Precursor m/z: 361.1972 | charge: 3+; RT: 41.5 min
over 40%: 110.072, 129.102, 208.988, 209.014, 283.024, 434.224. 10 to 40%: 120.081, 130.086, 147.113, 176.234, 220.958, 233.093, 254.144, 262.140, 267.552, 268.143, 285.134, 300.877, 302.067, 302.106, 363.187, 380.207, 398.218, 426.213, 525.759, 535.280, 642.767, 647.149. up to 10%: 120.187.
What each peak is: y1 (147.113) | y2 (262.140) | y3 (363.187) | y4 (434.224) | b2 (285.134) | b3 (398.218) | b4 (535.280) | b4^2 (268.143) | y1-H2O (129.102) | y1-NH3 (130.086) | b3-H2O (380.207) | H immonium (110.072) | F immonium (120.081)
ID: HFLHLATDK
P(correct): 0.99
Mods: none
Theoretical neutral mass: 1080.5716 Da
Bond coverage: 7 of 8
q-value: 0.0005
Observed mass: 1080.570 Da
Residues whose order the peaks leave open: H1-F2

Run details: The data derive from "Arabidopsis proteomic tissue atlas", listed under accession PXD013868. This one is from Arabidopsis thaliana. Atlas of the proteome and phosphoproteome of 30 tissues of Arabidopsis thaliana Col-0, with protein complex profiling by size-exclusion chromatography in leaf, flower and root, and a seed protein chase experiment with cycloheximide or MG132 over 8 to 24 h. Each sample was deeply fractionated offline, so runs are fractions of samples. Conditions of this sample: strain: Columbia-0; genotype: wild type. Protein cleavage by trypsin. For these measurements the instrument was Q Exactive HF and fragmentation was done by HCD.